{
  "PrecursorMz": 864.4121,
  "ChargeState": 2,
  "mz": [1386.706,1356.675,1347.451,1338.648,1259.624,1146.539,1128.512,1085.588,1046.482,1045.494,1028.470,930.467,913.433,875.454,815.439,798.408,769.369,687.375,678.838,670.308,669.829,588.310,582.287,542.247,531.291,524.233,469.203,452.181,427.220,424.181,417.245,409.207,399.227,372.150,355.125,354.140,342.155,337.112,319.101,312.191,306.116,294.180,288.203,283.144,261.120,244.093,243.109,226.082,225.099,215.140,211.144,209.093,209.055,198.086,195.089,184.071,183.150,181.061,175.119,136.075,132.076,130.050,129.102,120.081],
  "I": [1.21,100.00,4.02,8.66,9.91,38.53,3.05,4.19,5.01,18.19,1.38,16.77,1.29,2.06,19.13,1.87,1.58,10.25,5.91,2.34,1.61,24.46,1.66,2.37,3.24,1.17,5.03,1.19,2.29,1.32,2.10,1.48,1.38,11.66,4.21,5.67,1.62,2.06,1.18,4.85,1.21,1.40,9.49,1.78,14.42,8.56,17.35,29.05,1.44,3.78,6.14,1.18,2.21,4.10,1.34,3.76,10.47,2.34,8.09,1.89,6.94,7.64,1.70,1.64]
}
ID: (+42.01)-SNQPLTDDQVGNELR
Reliability: firm
PTMs: acetylation on the N-terminus | Calculated monoisotopic mass: 1726.8122 Da | Order not fixed by the main ion series: none
Identified fragments: 1356.675 y12, 1146.539 y10, 226.082 b2-H2O, 588.310 y5, 815.439 y7, 1045.494 y9, 243.109 int(NQ), 930.467 y8, 372.150 b3, 183.150 int(PL-CO), 687.375 y6, 1259.624 y11, 288.203 y2, 244.093 b2, 175.119 y1, 130.050 b1, 211.144 int(PL), 678.838 y12++, 354.140 b3-H2O, 469.203 b4, 312.191 int(PLT), 355.125 b3-NH3, 215.140 int(LT), 531.291 y4, 542.247 int(PLTDD), 670.308 int(PLTDDQ), 427.220 int(PLTD), 417.245 y3, 798.408 y7-NH3, 582.287 b5, 669.829 y12-H2O++, 294.180 int(PLT-H2O), 1028.470 y9-NH3, 913.433 y8-NH3, 452.181 b4-NH3

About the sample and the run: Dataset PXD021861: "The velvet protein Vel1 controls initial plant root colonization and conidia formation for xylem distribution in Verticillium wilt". Sample source (organism): Verticillium dahliae JR2. Experimental condition: strain: JR2; material: mycelium; medium: potato dextrose medium; time: 72 h growth; extract: GFP-Trap affinity pull-down. Peptides were generated by digestion with trypsin. Source instrument: Q Exactive HF. Multiply charged fragments may be listed at their singly charged m/z, since the data were charge-deconvoluted.